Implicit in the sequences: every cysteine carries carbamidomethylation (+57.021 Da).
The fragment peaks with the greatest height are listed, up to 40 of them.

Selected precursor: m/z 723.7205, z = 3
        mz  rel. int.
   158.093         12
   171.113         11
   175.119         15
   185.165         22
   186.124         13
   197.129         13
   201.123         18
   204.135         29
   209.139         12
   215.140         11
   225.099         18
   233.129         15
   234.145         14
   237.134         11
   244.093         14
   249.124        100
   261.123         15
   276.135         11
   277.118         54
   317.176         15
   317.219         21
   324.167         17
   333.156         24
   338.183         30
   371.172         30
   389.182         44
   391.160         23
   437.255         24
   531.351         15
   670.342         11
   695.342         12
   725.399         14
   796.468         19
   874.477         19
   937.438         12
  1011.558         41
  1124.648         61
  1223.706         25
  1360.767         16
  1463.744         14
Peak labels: 171.11: internal-LG, 186.12: y2-H2O, 197.13: internal-TL-H2O, 201.12: internal-LS, 204.14: y2, 209.14: internal-HV-CO, 215.14: internal-TL, 225.10: internal-SH, 237.13: internal-HV, 244.09: internal-EN, 249.12: a2, 277.12: b2, 317.22: y3, 324.17: internal-SHV, 333.16: internal-NAF, 338.18: internal-LSH, 391.16: b3, 531.35: y5, 796.47: y7, 1011.56: y9, 1124.65: y10, 1223.71: y11, 1360.77: y12
Best candidate: FENAFLSHVISQHQTLLGK (very strong)
Elemental formula: C99H153N27O28
Monoisotopic mass: 2168.1378 Da
Intensity explained: 67%
Bonds covered: 10 of 18
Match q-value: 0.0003
Residues the ladder does not order: F1-E2, A4-S7, S11-Q12, H13-Q14, T15-L16, G18-K19

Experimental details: Species: Ovis aries. Sample conditions: material: primary lymphatic muscle cells (cultured); medium: DMEM high glucose with 10% fetal bovine serum; pooling: cells pooled from three sheep by leg of origin. Enzyme: trypsin. The experiment used Q Exactive as its mass spectrometer.